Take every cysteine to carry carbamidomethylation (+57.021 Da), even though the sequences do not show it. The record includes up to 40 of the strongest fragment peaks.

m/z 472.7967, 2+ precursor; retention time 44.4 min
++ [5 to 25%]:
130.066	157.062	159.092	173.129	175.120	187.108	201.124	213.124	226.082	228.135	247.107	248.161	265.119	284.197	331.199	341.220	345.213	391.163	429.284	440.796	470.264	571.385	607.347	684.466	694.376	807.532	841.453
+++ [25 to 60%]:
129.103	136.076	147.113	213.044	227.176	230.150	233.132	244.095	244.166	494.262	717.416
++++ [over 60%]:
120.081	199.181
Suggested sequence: M(ox)LLLITPK [0.90]
PTMs: oxidation on M1 | Chemical formula: C44H81N9O11S | Intensity explained: 19% | Backbone bonds with an ion: 5 of 7 | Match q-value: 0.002 | From protein: Anion exchange protein (slc4a1a, Q7ZZJ7) | Order taken from the database: M1-L2
Peaks accounted for: 129.103 y1-18; 147.113 y1; 233.132 a2; 244.166 y2; 345.213 y3; 440.796 precursor-64^2; 571.385 y5; 684.466 y6

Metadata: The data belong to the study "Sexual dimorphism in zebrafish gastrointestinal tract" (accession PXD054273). The analysed material came from Danio rerio. Sample conditions: material: gastrointestinal tract. The proteins were cleaved with trypsin. Instrument: Q Exactive HF (fragmentation by HCD).